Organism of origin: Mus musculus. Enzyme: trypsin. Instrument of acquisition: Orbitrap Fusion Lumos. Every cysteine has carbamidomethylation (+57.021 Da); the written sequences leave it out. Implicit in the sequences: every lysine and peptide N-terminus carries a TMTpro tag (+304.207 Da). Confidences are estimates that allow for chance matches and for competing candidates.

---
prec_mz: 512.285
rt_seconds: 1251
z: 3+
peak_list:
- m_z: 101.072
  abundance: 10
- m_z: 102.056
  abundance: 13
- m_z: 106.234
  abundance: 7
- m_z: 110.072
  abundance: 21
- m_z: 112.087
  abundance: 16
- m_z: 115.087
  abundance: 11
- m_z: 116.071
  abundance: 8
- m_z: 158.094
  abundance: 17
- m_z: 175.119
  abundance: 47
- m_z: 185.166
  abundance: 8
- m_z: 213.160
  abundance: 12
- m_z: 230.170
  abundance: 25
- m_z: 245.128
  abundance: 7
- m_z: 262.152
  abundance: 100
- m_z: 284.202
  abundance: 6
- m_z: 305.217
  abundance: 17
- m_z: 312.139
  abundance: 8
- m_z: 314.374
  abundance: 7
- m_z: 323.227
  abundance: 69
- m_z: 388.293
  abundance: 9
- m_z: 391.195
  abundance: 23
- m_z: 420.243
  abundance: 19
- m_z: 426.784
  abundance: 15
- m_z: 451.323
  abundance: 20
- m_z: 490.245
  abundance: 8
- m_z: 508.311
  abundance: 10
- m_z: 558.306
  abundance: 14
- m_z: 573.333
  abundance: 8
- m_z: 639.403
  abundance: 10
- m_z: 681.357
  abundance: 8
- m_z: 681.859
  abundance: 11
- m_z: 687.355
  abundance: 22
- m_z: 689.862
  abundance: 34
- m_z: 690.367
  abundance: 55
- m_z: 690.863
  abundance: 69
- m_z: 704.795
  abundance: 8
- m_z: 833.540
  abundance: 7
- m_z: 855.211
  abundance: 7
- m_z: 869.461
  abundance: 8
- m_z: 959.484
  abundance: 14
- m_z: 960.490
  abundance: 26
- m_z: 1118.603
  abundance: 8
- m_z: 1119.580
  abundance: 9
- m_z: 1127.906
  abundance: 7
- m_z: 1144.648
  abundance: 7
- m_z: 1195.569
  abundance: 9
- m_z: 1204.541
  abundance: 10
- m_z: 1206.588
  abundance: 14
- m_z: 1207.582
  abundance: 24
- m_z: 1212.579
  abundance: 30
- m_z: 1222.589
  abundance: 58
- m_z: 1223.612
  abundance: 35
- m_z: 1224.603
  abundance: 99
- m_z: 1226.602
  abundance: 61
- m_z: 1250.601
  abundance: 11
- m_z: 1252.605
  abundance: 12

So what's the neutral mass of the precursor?
The neutral mass is 1533.833 Da, from (m/z − 1.00728) × 3.

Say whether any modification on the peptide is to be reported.
No.

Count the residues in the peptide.
Residue count: 7.

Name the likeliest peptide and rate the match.
DKYEESR
Confidence: 0.99

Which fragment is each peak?
y1+ 175.119, y2+ 262.152, y3+ 391.195, y6++ 558.306, b1+ 420.243, b3++ 508.311, b4+ 1144.648, y1-NH3+ 158.094, y2-NH3+ 245.128, imm E 102.056, imm R-NH3 112.087, intact tag 305.217